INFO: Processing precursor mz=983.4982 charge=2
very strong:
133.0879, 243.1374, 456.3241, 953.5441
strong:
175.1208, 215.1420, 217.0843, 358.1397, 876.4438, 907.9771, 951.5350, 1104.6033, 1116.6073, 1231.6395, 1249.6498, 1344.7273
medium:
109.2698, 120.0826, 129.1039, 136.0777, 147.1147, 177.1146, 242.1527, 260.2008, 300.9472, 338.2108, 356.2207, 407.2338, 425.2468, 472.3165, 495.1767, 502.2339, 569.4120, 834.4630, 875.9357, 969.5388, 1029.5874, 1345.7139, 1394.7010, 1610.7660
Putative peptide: ELLSEYDFP(ox)GDDIPVLK (likely, 65%); another sequence or form (unlikely, 35%)
Neutral mass: 1964.982 Da
Labelled peaks: y4 456.32; b2 243.14; a2 215.14; y11 1231.64; y10 1116.61; y9-H2O 951.54; SE internal 217.08; imm F 120.08; y12 1394.70; y1 147.11; imm Y 136.08; y9 969.54; y5 569.41; y1-H2O 129.10; y2 260.20; b4-H2O 425.25; b3 356.22; b3-H2O 338.21; y14 1610.77; SEYD internal 495.18

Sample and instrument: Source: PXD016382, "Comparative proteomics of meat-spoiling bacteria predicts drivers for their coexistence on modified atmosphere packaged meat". Recorded for this sample: material: bacterial cells; medium: meat simulation medium; time: exponential growth phase. Peptides were produced with trypsin as the protease. Fragmentation by HCD; spectra measured on Q Exactive HF-X.